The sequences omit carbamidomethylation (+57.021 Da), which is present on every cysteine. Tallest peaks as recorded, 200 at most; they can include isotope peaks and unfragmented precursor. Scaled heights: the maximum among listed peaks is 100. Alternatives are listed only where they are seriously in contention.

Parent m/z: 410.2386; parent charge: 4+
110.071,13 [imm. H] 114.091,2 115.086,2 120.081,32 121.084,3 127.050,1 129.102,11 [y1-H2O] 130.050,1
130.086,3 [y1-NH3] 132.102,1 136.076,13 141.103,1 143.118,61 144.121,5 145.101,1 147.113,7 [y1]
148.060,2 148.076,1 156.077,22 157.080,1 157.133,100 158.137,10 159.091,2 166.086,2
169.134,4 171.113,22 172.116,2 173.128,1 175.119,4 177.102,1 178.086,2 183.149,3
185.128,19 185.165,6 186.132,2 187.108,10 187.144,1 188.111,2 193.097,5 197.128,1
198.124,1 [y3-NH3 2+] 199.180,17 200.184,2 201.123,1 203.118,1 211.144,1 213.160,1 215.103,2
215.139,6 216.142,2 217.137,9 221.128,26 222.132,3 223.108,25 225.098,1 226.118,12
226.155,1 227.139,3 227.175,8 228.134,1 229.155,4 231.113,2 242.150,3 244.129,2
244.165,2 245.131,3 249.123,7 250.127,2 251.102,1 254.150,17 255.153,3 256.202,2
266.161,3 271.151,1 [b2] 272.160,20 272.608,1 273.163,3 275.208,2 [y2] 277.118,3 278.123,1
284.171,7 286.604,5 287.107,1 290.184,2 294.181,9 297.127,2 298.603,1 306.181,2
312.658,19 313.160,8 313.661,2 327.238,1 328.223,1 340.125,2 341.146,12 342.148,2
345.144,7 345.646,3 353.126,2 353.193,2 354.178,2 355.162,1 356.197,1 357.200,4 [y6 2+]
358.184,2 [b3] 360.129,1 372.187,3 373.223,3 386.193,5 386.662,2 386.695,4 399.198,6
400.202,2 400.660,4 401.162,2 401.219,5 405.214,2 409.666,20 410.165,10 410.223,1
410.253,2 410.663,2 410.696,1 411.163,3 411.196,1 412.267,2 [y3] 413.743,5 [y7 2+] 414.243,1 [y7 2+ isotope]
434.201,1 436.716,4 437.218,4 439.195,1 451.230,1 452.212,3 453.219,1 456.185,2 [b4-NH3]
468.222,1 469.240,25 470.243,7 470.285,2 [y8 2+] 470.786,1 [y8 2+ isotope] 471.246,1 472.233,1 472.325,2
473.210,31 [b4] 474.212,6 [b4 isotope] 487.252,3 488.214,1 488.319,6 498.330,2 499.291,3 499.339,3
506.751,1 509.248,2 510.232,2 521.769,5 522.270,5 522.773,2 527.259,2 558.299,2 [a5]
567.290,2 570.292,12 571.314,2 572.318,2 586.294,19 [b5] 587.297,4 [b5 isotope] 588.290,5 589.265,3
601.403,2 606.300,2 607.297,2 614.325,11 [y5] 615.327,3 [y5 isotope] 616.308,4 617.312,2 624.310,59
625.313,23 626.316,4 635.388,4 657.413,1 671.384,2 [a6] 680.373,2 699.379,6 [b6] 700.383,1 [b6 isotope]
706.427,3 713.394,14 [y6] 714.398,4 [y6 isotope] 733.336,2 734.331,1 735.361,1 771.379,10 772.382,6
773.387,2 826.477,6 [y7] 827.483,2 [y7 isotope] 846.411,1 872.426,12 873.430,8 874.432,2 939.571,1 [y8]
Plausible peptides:
* RNSDLLLLVDSHKK | 85%
Mods: none
Elemental formula: C71H124N22O22
Theoretical neutral mass: 1636.9261 Da
Precursor error: -0.5 ppm
Intensity explained: 15%
Bond coverage: 11 of 13
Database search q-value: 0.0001
Protein: Protein GOLM2 (GOLM2, A2VE10)
Taxon: Bos taurus
Residues the ladder does not order: R1-N2, D10-S11
Probable co-eluting peptide: AIGITFPQDKH (3+), giving y1 156.077, b2 185.128, b3 242.150, y2 284.171, y3 399.198, y4 527.259, y5 624.310, y6 771.379, y7 872.426

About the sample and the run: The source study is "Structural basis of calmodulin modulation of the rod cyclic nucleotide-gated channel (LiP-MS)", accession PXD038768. This one is from Bos taurus. Rod outer segments in LiP buffer, calmodulin titration, 5 min proteinase K or water, boiled, deoxycholate, TCEP/iodoacetamide, trypsin/Lys-C, C18 cleanup; Easy-nLC 1200 C18 120 min gradient, Orbitrap Exploris 480, 41-window DIA; pooled DDA for library. Recorded for this sample: material: rod outer segment membranes. The peptides result from digestion with trypsin. The peptide ions were fragmented by HCD; the mass spectrometer was Orbitrap Exploris 480.